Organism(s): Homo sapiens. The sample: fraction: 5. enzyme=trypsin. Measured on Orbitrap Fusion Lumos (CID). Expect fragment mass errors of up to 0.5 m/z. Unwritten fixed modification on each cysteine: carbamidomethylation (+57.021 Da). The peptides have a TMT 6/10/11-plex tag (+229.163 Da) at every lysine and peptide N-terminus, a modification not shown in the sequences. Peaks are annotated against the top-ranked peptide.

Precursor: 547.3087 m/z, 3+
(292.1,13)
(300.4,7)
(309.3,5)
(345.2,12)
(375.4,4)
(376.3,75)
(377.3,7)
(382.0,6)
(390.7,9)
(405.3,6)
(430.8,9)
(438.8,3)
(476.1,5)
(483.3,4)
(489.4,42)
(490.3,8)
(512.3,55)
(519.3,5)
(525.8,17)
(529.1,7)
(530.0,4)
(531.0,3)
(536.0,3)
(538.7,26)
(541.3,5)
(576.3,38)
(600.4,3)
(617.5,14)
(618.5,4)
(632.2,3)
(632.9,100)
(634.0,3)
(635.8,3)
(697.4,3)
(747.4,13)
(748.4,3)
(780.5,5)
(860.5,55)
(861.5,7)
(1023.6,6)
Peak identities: {"376.3": "y1 +K", "489.4": "y2 +L", "617.5": "y3 +Q", "309.3": "y3++", "780.5": "y4 +Y", "390.7": "y4++", "747.4": "b4", "860.5": "b5 +I", "430.8": "b5++", "1023.6": "b6 +Y", "576.3": "b7++ +Q", "632.9": "b8++ +L", "512.3": "b6++ or y6++", "377.3": "y1 M+1", "490.3": "y2 M+1", "748.4": "b4 M+1", "861.5": "b5 M+1"}
Top hit: CDLEIYQLK
Confidence: 0.99
Mods: only the fixed ones
Elemental formula: C68[13C]8H124N14[15N]2O21S
Precursor mass error: -0.9 ppm
Bonds covered: 5 of 8
Source protein: Periplakin (PPL, O60437)
Location: 1265-1273
Observed mass: 1638.904 Da
Residues whose order the peaks leave open: C1-E4